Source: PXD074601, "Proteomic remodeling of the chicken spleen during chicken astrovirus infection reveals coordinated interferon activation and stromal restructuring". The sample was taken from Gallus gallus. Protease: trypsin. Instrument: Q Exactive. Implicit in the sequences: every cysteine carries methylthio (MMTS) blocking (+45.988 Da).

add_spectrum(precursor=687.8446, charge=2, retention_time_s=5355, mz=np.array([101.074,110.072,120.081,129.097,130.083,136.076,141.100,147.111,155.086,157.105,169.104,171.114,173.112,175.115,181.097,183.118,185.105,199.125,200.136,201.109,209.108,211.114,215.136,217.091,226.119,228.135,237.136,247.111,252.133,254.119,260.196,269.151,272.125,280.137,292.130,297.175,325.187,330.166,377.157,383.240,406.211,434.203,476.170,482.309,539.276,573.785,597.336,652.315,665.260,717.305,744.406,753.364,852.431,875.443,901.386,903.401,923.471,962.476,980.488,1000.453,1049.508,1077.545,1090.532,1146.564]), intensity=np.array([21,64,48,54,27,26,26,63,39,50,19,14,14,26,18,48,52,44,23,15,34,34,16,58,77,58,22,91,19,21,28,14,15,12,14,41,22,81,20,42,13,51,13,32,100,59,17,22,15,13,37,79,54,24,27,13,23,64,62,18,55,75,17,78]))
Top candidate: EPAPGAVTCGSVLK (confidence 98%)
PTMs: only the fixed ones
Molecular formula: C58H99N15O19S2
Theoretical neutral mass: 1373.6683 Da
Precursor mass error: +4.6 ppm
Matched intensity: 33%
Backbone bonds with an ion: 8 of 13
Protein: Stromal cell derived factor 2 like 1 (SDF2L1, Q5ZIB0)
Residues: 21-34
Protein's organism: Gallus gallus
Stretches of unproven order: E1-A3, C9-V12
Matched peaks: 147.111 = y1+, 226.119 = int(APG), 228.135 = int(GAV), 260.196 = y2+, 325.187 = int(PGAV), 434.203 = b5-H2O+, 539.276 = y11++, 652.315 = y6+, 753.364 = y7+, 852.431 = y8+, 923.471 = y9+, 962.476 = y10-H2O+, 980.488 = y10+, 1077.545 = y11+